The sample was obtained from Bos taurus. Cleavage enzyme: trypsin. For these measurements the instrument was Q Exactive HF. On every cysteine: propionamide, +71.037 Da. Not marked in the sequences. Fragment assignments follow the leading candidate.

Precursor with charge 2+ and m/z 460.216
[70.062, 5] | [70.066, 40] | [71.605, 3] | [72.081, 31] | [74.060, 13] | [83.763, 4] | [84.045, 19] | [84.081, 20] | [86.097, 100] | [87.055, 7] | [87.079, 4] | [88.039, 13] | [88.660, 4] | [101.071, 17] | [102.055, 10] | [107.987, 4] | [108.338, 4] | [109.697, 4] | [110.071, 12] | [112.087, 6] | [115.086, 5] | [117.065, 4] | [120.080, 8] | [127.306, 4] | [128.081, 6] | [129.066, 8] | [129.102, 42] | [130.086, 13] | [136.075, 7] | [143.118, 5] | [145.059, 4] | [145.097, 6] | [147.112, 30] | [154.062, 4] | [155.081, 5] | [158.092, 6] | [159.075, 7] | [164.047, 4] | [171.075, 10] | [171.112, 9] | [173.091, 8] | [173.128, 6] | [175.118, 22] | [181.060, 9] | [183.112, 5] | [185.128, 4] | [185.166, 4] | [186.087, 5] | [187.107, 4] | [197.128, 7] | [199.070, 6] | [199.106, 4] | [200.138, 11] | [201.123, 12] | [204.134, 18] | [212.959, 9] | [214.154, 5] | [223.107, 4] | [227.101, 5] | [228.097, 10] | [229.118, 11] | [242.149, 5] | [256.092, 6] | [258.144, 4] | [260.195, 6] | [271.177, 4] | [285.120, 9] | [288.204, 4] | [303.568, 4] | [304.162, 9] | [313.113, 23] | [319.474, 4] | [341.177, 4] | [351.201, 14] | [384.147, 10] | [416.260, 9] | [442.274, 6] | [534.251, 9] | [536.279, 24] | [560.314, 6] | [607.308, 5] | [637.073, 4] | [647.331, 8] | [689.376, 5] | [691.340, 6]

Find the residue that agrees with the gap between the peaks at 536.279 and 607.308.
They sit 71.029 apart, and that matches alanine (A) (residue mass 71.037).

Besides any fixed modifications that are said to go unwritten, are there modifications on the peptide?
Yes. Modification entry: cyclisation to pyroglutamate on the N-terminus.

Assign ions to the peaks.
129.102 y_1-H2O, 147.112 y_1, 536.279 y_5, 313.113 b_4, 84.081 K-NH3 immonium, 84.045 a_1, 204.134 y_2, 101.071 Q immonium, 351.201 y_3, 130.086 y_1-NH3, 228.097 a_3, 384.147 b_5, 171.075 a_2, 304.162 y_6(2+), 181.060 b_2-H2O, 285.120 a_4, 120.080 F immonium, 199.070 b_2, 256.092 b_3, 607.308 y_6, 186.087 internal GGA, 187.107 y_2-NH3

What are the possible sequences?
(pyro)-QSGGAGQFGK (prob. 99%)